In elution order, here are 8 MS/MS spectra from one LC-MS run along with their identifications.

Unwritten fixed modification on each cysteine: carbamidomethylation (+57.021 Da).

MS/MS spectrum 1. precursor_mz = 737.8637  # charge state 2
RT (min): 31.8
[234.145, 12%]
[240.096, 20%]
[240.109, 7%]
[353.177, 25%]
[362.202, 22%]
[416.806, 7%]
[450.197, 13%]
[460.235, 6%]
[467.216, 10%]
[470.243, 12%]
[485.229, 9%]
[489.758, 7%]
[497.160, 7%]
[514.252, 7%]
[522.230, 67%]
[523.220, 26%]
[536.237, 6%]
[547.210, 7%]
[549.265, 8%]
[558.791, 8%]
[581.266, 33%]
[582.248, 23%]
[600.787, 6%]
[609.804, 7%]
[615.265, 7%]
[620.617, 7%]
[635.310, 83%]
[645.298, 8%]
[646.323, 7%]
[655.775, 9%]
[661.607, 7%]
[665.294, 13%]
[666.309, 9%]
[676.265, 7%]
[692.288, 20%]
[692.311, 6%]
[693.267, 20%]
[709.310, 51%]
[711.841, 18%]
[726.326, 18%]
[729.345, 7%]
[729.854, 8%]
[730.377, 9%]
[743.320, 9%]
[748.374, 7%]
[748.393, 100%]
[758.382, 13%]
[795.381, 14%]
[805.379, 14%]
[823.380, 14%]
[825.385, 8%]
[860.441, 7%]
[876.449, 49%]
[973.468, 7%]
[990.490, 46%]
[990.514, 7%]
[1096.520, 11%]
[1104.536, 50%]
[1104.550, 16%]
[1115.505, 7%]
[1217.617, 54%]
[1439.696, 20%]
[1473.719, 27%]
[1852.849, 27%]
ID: EQLNNQILCQSK - 99%
Ions assigned:
y2 234.145
y3 362.202
y4 522.230
y5 635.310
y6 748.393
y7 876.449
y8 990.514
y9 1104.550
y10 1217.617
b4 485.229
y6-H2O 730.377
y8-NH3 973.468
b2-H2O 240.096
b3-H2O 353.177
b4-H2O 467.216
b5-H2O 581.266
b5-NH3 582.248
b6-H2O 709.310
b7-NH3 823.380
b9-NH3 1096.520
prec-NH3++ 729.345

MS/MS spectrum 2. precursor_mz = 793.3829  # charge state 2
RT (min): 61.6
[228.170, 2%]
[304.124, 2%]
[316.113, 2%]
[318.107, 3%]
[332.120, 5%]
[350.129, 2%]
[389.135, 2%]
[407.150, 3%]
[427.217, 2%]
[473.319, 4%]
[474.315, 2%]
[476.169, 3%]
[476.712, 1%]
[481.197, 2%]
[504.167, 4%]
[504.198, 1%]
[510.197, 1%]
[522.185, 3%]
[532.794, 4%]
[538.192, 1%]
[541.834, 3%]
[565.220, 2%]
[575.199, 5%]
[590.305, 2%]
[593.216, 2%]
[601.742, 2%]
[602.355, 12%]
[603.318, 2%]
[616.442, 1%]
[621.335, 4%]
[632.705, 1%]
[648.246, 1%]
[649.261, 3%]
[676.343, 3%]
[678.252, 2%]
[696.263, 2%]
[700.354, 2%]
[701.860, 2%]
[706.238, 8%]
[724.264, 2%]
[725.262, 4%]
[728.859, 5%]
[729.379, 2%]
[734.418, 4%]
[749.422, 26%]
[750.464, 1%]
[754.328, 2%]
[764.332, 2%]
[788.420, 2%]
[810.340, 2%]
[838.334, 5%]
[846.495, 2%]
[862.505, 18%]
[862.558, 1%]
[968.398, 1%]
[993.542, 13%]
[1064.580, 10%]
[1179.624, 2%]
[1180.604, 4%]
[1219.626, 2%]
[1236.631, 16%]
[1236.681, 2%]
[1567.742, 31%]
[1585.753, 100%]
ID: EGYGDAMLFEGLRK - 99%
Ions assigned:
y4 473.319
y5 602.355
y6 749.422
y7 862.505
y8 993.542
y9 1064.580
y9++ 532.794
y10 1179.624
y10++ 590.305
y11 1236.631
y12++ 700.354
y13++ 728.859
b3 350.129
b4 407.150
b5 522.185
b6 593.216
b7 724.264
b3-H2O 332.120
b4-H2O 389.135
b5-H2O 504.167
b6-H2O 575.199
b7-H2O 706.238
a6 565.220
a7 696.263
prec 1585.753
DAM internal 318.107

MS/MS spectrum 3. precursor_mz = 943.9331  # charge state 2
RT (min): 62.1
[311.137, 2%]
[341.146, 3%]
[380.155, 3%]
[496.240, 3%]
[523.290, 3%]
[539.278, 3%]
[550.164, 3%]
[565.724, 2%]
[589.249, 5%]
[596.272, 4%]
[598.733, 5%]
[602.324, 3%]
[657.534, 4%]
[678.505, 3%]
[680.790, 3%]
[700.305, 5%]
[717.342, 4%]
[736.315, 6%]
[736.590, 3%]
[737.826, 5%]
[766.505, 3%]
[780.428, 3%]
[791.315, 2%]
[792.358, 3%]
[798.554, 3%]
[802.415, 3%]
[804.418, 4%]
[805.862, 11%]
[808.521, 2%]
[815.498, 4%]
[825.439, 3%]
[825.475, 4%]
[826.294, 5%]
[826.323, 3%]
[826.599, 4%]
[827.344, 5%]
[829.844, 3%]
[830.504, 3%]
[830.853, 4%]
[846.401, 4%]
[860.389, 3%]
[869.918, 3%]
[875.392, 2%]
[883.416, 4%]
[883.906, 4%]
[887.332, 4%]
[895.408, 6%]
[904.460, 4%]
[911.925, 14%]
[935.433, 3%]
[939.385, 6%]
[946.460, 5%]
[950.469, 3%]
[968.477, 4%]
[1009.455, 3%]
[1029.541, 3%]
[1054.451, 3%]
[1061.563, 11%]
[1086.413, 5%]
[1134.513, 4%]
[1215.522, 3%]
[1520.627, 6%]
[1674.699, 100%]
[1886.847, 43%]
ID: VLPGSSM(+15.99)LFLCDM(+15.99)QEK - 90%
Ions assigned:
y6 826.294
y7 939.385
y12 1520.627
y14 1674.699
b10 1061.563
b6-H2O 523.290
prec-CH4SO++ 911.925
prec-NH3++ 935.433
prec 1886.847

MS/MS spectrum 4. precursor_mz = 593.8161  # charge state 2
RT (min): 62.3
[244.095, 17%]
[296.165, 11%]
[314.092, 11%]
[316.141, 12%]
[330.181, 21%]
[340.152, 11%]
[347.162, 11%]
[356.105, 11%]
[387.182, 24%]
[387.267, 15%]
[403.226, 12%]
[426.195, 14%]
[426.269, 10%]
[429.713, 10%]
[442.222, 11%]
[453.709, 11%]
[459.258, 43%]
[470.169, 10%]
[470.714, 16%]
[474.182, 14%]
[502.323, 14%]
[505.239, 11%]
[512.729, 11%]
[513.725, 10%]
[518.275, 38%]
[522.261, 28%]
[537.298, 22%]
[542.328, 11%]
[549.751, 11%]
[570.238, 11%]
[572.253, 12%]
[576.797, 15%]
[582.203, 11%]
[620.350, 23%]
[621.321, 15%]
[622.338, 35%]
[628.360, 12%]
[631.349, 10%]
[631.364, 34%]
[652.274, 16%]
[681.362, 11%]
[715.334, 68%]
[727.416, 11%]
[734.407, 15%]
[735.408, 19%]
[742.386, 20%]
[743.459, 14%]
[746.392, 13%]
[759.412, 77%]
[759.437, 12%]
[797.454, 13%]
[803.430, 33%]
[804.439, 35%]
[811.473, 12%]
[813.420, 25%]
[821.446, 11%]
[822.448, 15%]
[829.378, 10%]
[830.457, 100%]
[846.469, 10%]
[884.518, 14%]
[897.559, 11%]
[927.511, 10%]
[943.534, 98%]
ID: DQLAQLLEEK - 99%
Ions assigned:
y4 518.275
y5 631.364
y6 759.437
y7 830.457
y8 943.534
b2 244.095
y3-H2O 387.182
y6-NH3 742.386
y7-NH3 813.420
b3-NH3 340.152
LAQL internal 426.269

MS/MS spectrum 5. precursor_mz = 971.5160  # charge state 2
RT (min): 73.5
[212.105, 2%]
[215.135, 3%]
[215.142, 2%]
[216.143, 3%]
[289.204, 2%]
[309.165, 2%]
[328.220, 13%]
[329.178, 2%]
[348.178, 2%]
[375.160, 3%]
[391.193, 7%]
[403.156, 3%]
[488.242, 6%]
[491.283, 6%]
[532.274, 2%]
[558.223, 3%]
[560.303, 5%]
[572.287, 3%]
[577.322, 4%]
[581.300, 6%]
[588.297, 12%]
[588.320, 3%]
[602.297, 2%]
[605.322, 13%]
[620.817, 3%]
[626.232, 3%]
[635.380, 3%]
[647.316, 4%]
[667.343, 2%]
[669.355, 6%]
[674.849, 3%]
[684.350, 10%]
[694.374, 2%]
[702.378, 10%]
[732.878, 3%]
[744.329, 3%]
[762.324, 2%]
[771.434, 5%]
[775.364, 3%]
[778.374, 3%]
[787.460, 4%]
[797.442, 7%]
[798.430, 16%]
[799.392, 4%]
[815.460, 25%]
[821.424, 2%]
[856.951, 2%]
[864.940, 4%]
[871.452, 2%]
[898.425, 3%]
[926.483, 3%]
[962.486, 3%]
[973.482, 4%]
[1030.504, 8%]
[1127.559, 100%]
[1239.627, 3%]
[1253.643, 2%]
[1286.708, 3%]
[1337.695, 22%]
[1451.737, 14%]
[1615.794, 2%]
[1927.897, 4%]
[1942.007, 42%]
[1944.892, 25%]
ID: TLLYNPLPPTNESDVIR - 90%
Ions assigned:
y9 1030.504
y10 1127.559
y11++ 620.817
y12 1337.695
y12++ 669.355
y13 1451.737
b2 215.142
b3 328.220
b4 491.283
b5 605.322
b6 702.378
b7 815.460
y14-NH3++ 799.392
b5-NH3 588.297
b7-H2O 797.442
b7-NH3 798.430
a7 787.460
prec 1942.007
YNP internal 375.160
LYN internal 391.193

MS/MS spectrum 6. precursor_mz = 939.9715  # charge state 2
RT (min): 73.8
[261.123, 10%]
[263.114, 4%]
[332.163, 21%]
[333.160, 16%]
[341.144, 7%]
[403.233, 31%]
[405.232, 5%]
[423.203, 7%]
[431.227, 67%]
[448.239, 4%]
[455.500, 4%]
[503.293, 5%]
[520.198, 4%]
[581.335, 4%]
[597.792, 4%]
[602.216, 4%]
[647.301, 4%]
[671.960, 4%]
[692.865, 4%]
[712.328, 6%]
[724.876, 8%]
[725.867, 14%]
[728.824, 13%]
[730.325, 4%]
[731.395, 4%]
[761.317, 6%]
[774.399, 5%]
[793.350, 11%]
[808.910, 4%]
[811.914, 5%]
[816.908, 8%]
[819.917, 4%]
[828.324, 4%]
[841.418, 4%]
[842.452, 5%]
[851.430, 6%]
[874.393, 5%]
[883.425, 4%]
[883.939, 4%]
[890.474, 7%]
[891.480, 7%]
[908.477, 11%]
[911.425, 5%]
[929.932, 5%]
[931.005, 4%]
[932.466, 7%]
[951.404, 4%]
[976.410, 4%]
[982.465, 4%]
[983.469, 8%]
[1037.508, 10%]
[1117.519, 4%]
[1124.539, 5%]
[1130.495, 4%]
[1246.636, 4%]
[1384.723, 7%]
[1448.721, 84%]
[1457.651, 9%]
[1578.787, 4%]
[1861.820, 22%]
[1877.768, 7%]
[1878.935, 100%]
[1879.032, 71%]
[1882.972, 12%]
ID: LM(+15.99)AVPNLSM(+15.99)LETVDSVK - 99%
Ions assigned:
y4 448.239
y8 890.474
y9 1037.508
y10 1124.539
y13 1448.721
y13++ 724.876
y14++ 774.399
y16++ 883.425
b2 261.123
b3 332.163
b4 431.227
b8 842.452
y13-CH4SO 1384.723
y13-CH4SO++ 692.865
y16-CH4SO++ 851.430
a4 403.233
prec 1878.935
y8 M+1 891.480

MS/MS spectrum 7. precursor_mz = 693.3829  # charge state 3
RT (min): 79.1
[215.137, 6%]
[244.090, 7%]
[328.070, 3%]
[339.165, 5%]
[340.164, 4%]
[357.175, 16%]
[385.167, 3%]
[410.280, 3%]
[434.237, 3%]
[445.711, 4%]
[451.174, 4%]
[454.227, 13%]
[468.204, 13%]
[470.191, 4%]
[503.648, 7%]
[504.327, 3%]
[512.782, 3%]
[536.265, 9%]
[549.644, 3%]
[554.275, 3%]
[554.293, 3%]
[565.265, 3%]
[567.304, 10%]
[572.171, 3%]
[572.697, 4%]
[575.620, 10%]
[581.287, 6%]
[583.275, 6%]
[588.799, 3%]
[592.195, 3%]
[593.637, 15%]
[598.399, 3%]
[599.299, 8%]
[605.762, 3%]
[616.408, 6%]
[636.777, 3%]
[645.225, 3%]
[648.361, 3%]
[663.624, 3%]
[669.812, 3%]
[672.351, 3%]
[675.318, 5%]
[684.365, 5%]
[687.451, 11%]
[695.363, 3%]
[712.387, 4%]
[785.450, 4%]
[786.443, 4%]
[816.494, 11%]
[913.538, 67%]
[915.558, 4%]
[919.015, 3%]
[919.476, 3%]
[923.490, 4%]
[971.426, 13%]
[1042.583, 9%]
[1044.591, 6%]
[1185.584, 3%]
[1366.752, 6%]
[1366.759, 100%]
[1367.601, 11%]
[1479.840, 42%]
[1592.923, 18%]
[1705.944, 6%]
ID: ELNEILPNLEPEALSLRK - 99%
Ions assigned:
y5 616.408
y6 687.451
y7 816.494
y8 913.538
y9 1042.583
y12 1366.759
y13 1479.840
y14 1592.923
b3 357.175
b5 599.299
b6 712.387
b8 923.490
y5-H2O 598.399
y9-H2O++ 512.782
b3-H2O 339.165
b4-H2O 468.204
b5-H2O 581.287
b6-NH3 695.363
a2 215.137
NE internal 244.090
PNLE internal 454.227

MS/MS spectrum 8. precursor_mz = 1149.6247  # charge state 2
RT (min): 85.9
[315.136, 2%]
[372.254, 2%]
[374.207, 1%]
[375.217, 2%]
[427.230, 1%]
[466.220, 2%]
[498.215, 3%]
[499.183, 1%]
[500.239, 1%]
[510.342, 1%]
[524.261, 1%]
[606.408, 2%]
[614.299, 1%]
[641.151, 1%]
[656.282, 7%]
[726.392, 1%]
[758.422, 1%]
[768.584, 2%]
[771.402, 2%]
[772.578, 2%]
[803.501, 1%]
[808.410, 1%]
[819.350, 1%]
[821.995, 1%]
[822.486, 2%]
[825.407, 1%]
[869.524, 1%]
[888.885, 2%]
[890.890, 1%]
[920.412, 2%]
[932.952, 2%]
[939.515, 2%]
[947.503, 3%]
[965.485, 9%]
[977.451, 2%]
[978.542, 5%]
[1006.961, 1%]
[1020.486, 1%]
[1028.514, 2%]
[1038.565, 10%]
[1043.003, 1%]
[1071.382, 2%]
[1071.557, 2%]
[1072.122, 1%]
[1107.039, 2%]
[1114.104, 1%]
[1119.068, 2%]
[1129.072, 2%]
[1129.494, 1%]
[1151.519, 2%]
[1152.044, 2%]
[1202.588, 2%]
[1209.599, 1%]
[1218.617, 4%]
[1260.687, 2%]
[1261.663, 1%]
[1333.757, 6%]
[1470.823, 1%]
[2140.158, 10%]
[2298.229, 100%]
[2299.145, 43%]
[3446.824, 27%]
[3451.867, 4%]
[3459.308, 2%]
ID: ASPSPTDPIVPVVPIGPPPTGFR - 90%
Ions assigned:
y7 771.402
y10 1038.565
y13 1333.757
y16++ 821.995
y19++ 978.542
y21 2140.158
y22++ 1114.104
b7 656.282
b10 965.485
b13 1260.687
b15 1470.823
prec 2298.229

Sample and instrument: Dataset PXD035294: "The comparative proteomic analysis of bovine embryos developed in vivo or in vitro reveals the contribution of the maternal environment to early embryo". The analysed material came from Bos taurus. The study compares the proteome of bovine embryos developed in vivo (recovered from superovulated, inseminated donors) with embryos produced in vitro, to assess the maternal contribution to early development. Pools of 4 grade-1 embryos at five stages (4-6 cell, 8-12 cell, morula, compact morula, blastocyst) were analysed by label-free quantitative nanoLC-MS/MS, with 3-4 pools per origin and stage. The sample was digested using trypsin. The spectra were recorded on timsTOF.